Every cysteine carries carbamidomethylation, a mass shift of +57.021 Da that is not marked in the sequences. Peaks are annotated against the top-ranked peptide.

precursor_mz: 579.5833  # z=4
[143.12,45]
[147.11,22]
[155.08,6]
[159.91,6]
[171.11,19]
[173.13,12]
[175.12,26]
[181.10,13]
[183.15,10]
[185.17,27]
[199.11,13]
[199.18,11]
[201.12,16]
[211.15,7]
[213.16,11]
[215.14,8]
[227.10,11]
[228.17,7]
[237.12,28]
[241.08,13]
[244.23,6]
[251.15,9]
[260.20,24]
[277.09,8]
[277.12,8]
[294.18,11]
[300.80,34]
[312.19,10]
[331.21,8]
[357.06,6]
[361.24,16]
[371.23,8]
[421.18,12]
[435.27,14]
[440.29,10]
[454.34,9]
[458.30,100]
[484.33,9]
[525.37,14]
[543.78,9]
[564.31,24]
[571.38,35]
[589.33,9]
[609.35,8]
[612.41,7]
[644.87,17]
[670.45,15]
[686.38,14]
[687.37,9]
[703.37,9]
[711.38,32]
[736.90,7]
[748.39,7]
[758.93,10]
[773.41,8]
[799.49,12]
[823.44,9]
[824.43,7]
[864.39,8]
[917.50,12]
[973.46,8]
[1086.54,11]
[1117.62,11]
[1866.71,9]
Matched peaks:
147.11,y1
211.15,b2-NH3
228.17,b2
260.20,y2
294.18,internal LPT-H2O
312.19,internal LPT
361.24,y3
440.29,y4-H2O
454.34,b4
458.30,y4
525.37,b5
571.38,y5
609.35,b11²⁺
612.41,b6
644.87,b12²⁺
670.45,y6
758.93,b14²⁺
799.49,y7
823.44,b15²⁺
Peptide: KVLLASPELHEAVEEVLPTLK
Estimated confidence: firm
Other possibilities: none close
Modified residues: none | Calculated monoisotopic mass: 2314.3148 Da | Mass error: -4.6 ppm | Source protein: Long-chain fatty acid transport protein 2 (Slc27a2, P97524) | Location: 153-173 | Organism: Rattus norvegicus | Measured neutral mass: 2314.304 Da | Specificity: one end was not made by the enzyme

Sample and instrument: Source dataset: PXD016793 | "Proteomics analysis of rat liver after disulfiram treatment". Sample organism: Rattus norvegicus. Sample conditions: strain: Sprague-Dawley; material: liver; treatment: none (standard diet alone); dose: 0 mg/kg body weight; medium: standard diet; time: 12 weeks. Enzyme: trypsin. Instrument: Q Exactive; fragmentation: HCD.